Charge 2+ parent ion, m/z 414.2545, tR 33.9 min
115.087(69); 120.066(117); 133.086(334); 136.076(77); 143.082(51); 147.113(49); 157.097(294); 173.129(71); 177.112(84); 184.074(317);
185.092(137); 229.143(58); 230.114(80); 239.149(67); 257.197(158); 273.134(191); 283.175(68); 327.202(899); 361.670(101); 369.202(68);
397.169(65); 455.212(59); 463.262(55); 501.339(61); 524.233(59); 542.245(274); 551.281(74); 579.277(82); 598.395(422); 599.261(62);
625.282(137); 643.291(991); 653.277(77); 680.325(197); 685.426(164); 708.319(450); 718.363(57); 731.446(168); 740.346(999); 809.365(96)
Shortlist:
1. AASPAVALK (90%)
Modifications: none
Elemental formula: C37H66N10O11
Monoisotopic mass: 826.4913 Da
Error: +3.9 ppm
Bond coverage: 4 of 8
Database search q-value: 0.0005
Protein match: Ligand of Numb protein X 2 (LNX2, Q8N448)
Protein positions: 543-551
Assigned peaks: 115.087 = a2 | 143.082 = b2 | 147.113 = y1 | 230.114 = b3 | 501.339 = y5 | 598.395 = y6 | 685.426 = y7

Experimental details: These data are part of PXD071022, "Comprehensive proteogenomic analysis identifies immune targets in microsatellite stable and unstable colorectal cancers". The biological source of the sample is Homo sapiens. Recorded for this sample: material: primary tumor tissue (colon); clinical group: gastrointestinal stromal tumor; extract: HLA class I peptides (W6/32 immunoprecipitation). Digestion enzyme: none used. The instrument in this experiment was Orbitrap Ascend.